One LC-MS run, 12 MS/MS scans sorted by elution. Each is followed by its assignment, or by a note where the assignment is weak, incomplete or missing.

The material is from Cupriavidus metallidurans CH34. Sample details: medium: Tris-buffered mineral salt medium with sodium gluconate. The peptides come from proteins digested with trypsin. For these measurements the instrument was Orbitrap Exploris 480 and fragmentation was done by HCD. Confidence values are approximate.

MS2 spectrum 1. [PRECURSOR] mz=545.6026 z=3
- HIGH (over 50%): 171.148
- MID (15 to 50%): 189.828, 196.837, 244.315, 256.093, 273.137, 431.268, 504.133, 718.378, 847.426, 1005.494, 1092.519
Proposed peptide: VVDGTASSAQ(deam)ATDAGKR
Assignment confidence: 90%
Also possible: none
Precursor error: -2.9 ppm | Backbone bonds with an ion: 5 of 16 | From protein: Aminoglycoside phosphotransferase (Rmet_0972, Q1LPR8)
Peaks accounted for: 171.148 [a2], 431.268 [y4], 718.378 [y7], 847.426 [y8], 1005.494 [y10], 1092.519 [y11]

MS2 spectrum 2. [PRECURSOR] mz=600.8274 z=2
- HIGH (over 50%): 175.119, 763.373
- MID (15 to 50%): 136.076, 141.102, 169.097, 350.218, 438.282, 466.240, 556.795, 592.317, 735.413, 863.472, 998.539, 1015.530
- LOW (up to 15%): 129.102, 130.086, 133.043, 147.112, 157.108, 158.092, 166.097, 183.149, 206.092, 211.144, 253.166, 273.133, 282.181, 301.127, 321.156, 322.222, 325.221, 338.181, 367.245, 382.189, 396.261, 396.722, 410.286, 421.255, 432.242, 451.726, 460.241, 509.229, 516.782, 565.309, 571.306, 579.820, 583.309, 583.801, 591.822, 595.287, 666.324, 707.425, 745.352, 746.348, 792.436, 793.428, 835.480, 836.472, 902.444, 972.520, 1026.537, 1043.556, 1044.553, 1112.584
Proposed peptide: APLRPAEGAYR
Assignment confidence: 99%
Also possible: none
Precursor error: -0.7 ppm | Backbone bonds with an ion: 10 of 10 | From protein: Cytidylate kinase (cmk, Q1LQG9)
Peaks accounted for: 136.076 [imm. Y], 141.102 [a2], 157.108 [y1-H2O], 158.092 [y1-NH3], 169.097 [b2], 175.119 [y1], 183.149 [internal-PL-CO], 211.144 [internal-PL], 282.181 [b3], 321.156 [y2-NH3], 338.181 [y2], 367.245 [internal-PLR], 382.189 [y7 2+], 396.722 [b8 2+], 410.286 [a4], 421.255 [b4-NH3], 432.242 [b9 2+], 438.282 [b4], 451.726 [y8-NH3 2+], 460.241 [y8 2+], 466.240 [y4], 516.782 [y9 2+], 556.795 [y10-NH3 2+], 565.309 [y10 2+], 591.822 [precursor-H2O 2+], 592.317 [precursor-NH3 2+], 595.287 [y5], 666.324 [y6], 735.413 [b7], 746.348 [y7-NH3], 763.373 [y7], 792.436 [b8], 835.480 [a9], 863.472 [b9], 902.444 [y8-NH3], 998.539 [a10], 1015.530 [y9-NH3], 1026.537 [b10], 1112.584 [y10-NH3]

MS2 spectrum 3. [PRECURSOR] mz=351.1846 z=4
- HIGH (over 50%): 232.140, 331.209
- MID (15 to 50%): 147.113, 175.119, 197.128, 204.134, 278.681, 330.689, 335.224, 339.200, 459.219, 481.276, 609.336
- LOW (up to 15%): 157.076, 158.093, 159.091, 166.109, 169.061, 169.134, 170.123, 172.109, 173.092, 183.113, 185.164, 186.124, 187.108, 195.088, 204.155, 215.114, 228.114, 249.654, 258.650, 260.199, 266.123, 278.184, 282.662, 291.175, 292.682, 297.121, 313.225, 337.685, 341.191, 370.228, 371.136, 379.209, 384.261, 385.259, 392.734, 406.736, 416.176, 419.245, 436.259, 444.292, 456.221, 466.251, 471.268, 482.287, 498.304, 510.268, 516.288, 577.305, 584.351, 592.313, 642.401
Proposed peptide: RKGELLDMASD(-h2o)GK
Assignment confidence: 20%
Also possible: RKGELLDMAS(-h2o)DGK (prob. 20%)
These differ only in where the modification sits.
Peaks accounted for (top candidate): 147.113 [y1], 186.124 [y2-H2O], 187.108 [y2-NH3], 204.134 [y2], 292.682 [b5 2+], 406.736 [b7 2+], 459.219 [y5], 471.268 [b4], 584.351 [b5]

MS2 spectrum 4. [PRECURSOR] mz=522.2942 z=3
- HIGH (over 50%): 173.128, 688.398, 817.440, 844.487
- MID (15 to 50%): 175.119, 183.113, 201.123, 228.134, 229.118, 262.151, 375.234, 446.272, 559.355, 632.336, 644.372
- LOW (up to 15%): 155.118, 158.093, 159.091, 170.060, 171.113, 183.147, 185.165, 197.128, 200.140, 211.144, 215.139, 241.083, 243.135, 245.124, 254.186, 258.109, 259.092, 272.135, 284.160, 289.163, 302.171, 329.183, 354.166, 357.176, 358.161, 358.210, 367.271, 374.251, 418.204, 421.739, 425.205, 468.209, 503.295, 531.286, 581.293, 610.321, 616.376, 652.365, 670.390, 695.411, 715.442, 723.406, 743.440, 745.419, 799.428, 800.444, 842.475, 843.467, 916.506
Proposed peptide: LVT(-h2o)VAEGAPLEEAKR
Assignment confidence: 25%
Also possible: LVTVAE(-h2o)GAPLEEAKR (prob. 10%)
These differ only in where the modification sits.
Peaks accounted for (top candidate): 158.093 [y1-NH3], 175.119 [y1], 185.165 [a2], 374.251 [y3], 421.739 [y7 2+], 503.295 [y4], 632.336 [y5], 652.365 [b7], 695.411 [a8], 723.406 [b8], 745.419 [y6], 842.475 [y7]

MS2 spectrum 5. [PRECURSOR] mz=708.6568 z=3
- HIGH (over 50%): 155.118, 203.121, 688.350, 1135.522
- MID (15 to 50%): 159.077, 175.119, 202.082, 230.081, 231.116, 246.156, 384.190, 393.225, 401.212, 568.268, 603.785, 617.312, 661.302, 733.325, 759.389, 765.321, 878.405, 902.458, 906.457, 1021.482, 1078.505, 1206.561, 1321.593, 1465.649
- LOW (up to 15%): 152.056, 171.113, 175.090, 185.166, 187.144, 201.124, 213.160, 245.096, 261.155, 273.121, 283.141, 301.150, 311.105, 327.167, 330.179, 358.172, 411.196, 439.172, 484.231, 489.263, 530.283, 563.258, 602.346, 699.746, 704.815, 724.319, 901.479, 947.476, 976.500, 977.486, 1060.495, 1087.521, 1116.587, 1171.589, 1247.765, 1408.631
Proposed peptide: VMAGGSGVGSN(deam)AGGDFAASHFAR
Assignment confidence: 99%
Also possible: none
Precursor error: -0.2 ppm | Backbone bonds with an ion: 16 of 22 | From protein: Metallo-beta-lactamase superfamily protein (Rmet_0101, Q1LS89)
Peaks accounted for: 159.077 [internal-AS], 175.119 [y1], 202.082 [internal-GGS], 203.121 [a2], 231.116 [b2], 246.156 [y2], 273.121 [internal-AGGS], 301.150 [internal-GSGV], 393.225 [y3], 530.283 [y4], 568.268 [y11 2+], 603.785 [y12 2+], 617.312 [y5], 661.302 [y13 2+], 688.350 [y6], 704.815 [y14 2+], 724.319 [y15-H2O 2+], 733.325 [y15 2+], 759.389 [y7], 906.457 [y8], 1021.482 [y9], 1060.495 [y10-H2O], 1078.505 [y10], 1135.522 [y11], 1206.561 [y12], 1321.593 [y13], 1408.631 [y14], 1465.649 [y15]

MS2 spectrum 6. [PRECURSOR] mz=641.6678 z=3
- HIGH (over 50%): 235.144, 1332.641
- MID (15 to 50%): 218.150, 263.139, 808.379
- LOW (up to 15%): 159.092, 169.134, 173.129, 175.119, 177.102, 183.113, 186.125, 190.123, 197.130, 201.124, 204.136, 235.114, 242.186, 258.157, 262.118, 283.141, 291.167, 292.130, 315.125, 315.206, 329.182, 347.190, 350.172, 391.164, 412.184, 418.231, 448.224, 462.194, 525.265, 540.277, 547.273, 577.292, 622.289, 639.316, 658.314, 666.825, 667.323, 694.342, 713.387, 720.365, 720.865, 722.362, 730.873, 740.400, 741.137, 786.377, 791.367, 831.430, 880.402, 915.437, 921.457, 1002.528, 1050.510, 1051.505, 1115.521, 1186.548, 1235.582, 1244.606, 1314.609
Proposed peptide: YVSLKPGQEINFEAEAK
Assignment confidence: 99%
Also possible: none
Precursor error: +1.6 ppm | Backbone bonds with an ion: 13 of 16 | From protein: Large ribosomal subunit protein uL23 (rplW, Q1LI39)
Peaks accounted for: 201.124 [y2-NH3], 218.150 [y2], 235.144 [a2], 242.186 [internal-LK], 262.118 [internal-NF], 263.139 [b2], 283.141 [internal-PGQ], 329.182 [y3-H2O], 347.190 [y3], 350.172 [b3], 391.164 [internal-NFE], 412.184 [internal-PGQE], 418.231 [y4], 525.265 [internal-PGQEI], 547.273 [y5], 658.314 [y12-NH3 2+], 666.825 [y12 2+], 667.323 [y12 2+ isotope], 694.342 [y6], 722.362 [y13-NH3 2+], 730.873 [y13 2+], 808.379 [y7], 1002.528 [b9], 1050.510 [y9], 1051.505 [y9 isotope], 1235.582 [y11], 1332.641 [y12]

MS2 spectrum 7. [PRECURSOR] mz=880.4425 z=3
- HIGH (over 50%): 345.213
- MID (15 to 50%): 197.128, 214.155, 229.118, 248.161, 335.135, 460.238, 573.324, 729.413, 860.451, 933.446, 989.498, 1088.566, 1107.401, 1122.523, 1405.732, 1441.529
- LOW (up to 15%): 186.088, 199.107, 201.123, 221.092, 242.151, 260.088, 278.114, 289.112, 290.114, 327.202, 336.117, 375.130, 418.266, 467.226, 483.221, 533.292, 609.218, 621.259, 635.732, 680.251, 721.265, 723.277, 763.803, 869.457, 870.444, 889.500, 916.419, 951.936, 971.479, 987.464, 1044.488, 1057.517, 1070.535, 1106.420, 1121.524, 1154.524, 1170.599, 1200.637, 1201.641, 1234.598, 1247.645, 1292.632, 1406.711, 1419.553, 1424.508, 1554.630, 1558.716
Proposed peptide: SDIPHVMN(deam)GLGVAIISTPQGLM(ox)TDR
Assignment confidence: 50%
Also possible: none
Peaks accounted for: 467.226 [y8 2+], 916.419 [y8-NH3], 933.446 [y8], 1121.524 [y10], 1122.523 [b11], 1234.598 [y11], 1292.632 [b13]

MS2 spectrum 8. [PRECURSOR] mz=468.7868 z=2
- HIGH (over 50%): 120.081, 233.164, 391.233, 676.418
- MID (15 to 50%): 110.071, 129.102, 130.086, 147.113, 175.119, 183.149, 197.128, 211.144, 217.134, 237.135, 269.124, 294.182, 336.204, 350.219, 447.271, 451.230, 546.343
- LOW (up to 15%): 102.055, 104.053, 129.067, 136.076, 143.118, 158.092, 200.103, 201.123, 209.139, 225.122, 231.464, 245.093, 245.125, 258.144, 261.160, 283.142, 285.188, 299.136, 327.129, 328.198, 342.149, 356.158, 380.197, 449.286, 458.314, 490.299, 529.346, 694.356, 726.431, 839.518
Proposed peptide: PLVHVPFK
Assignment confidence: 99%
Also possible: none
Precursor error: -0.2 ppm | Backbone bonds with an ion: 6 of 7 | From protein: Extra-cytoplasmic solute receptor protein (bug, Q1LBZ3)
Peaks accounted for: 110.071 [imm. H], 120.081 [imm. F], 129.102 [y1-H2O], 130.086 [y1-NH3], 147.113 [y1], 183.149 [a2], 197.128 [internal-VP], 209.139 [internal-VH-CO], 211.144 [b2], 237.135 [internal-VH], 294.182 [y2], 336.204 [internal-VHV], 350.219 [internal-LVH], 391.233 [y3], 447.271 [b4], 449.286 [internal-LVHV], 490.299 [y4], 546.343 [b5], 726.431 [y6], 839.518 [y7]

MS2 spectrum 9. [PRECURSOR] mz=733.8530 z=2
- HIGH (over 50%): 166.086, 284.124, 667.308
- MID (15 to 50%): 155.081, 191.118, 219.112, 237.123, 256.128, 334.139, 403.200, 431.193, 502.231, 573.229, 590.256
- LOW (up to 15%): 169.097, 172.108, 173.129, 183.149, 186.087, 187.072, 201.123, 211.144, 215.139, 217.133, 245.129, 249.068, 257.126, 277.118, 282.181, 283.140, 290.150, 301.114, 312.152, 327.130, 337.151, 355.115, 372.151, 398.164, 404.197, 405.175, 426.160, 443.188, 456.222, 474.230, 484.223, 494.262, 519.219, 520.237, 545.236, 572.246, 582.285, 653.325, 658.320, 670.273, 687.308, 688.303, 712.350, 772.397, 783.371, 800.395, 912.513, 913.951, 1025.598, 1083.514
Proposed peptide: AFADNAPIPGEFAF
Assignment confidence: 99%
Also possible: none
Precursor error: +2.5 ppm | Backbone bonds with an ion: 10 of 13 | From protein: Phospholipid-binding protein (ybhB, Q1LRC1)
Peaks accounted for: 166.086 [y1], 191.118 [a2], 219.112 [b2], 237.123 [y2], 282.181 [internal-API], 283.140 [internal-NAP], 284.124 [internal-PGE], 290.150 [b3], 301.114 [internal-ADN], 334.139 [internal-FAD], 372.151 [internal-ADNA], 398.164 [internal-DNAP], 405.175 [b4], 431.193 [internal-PGEF], 494.262 [internal-PIPGE], 502.231 [internal-PGEFA], 519.219 [b5], 572.246 [b6-H2O], 573.229 [b6-NH3], 590.256 [b6], 667.308 [y6], 687.308 [b7], 772.397 [a8], 783.371 [b8-NH3], 800.395 [b8], 1083.514 [b11]

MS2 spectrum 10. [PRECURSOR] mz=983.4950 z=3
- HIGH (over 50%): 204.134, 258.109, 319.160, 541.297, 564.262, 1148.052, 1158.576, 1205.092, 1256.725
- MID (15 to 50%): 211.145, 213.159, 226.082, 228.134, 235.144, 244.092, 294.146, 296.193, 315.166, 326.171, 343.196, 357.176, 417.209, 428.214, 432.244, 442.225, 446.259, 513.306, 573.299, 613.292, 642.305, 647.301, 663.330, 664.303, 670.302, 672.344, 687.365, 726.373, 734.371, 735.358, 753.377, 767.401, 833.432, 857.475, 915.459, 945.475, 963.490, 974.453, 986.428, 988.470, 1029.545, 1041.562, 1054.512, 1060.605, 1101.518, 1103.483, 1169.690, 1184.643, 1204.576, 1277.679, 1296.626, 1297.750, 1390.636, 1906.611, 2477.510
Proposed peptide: AVGEAIISTMFADGDDGRIPVVAVSGTN(deam)GK
Assignment confidence: 90%
Also possible: none
Precursor error: +1.2 ppm | Backbone bonds with an ion: 12 of 29 | From protein: Cyanophycin synthetase (cphA1, Q1LQI7)
Peaks accounted for: 204.134 [y2], 228.134 [b3], 244.092 [internal-ADG], 258.109 [internal-GEA], 315.166 [internal-AVSG], 319.160 [y3], 357.176 [b4], 428.214 [b5], 541.297 [b6], 564.262 [y6], 663.330 [y7], 734.371 [y8], 833.432 [y9], 1029.545 [y11], 1148.052 [y23 2+], 1204.576 [y24 2+]

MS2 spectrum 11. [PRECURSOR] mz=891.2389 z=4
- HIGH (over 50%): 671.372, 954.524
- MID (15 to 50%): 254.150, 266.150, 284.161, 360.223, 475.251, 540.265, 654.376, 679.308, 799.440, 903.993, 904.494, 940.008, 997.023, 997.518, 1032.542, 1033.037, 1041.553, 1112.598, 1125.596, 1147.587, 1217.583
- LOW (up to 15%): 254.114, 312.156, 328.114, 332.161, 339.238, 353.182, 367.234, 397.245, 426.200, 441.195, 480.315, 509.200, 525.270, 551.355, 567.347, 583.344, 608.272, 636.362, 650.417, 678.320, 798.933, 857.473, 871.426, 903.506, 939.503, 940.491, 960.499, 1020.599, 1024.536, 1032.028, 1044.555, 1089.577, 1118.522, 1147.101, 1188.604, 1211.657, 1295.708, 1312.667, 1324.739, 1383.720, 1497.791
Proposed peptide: no confident match

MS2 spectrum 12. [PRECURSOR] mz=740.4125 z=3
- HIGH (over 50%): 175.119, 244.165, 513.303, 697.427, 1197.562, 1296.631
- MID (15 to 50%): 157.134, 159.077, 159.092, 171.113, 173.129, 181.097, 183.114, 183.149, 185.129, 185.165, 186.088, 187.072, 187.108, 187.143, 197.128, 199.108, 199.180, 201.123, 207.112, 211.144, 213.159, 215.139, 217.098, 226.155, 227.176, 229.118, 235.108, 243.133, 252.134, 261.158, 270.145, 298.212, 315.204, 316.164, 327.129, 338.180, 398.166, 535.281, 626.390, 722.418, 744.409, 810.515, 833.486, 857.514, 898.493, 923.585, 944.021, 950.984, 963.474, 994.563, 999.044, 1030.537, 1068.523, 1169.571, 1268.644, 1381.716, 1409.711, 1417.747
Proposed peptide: FSVLELIEDEVLLALPTAPK and a sodium ion in place of a proton (+21.982 Da), position not fixed by the fragments
Assignment confidence: 90%
Also possible: none
From protein: Large ribosomal RNA subunit accumulation protein YceD (Rmet_2433, Q1LKL6)
Peaks accounted for: 157.134 [internal-LA-CO], 171.113 [internal-PT-CO], 181.097 [internal-PT-H2O], 183.149 [internal-LP-CO], 185.129 [internal-LA], 185.165 [internal-VL-CO], 187.108 [internal-SV], 199.108 [internal-PT], 199.180 [internal-LI-CO], 201.123 [internal-EV-CO], 207.112 [a2], 211.144 [internal-LP], 213.159 [internal-VL], 215.139 [internal-LE-CO], 217.098 [b2-H2O], 226.155 [y2-H2O], 227.176 [internal-LI], 229.118 [internal-EV], 235.108 [b2], 243.133 [internal-LE], 244.165 [y2], 252.134 [internal-PTA-H2O], 270.145 [internal-PTA], 298.212 [internal-LLA], 315.204 [y3], 316.164 [b3-H2O], 513.303 [y5], 626.390 [y6], 697.427 [y7], 810.515 [y8], 923.585 [y9], 1068.523 [b9], 1169.571 [a10], 1197.562 [b10], 1268.644 [a11], 1296.631 [b11], 1381.716 [a12], 1409.711 [b12], 1417.747 [y13]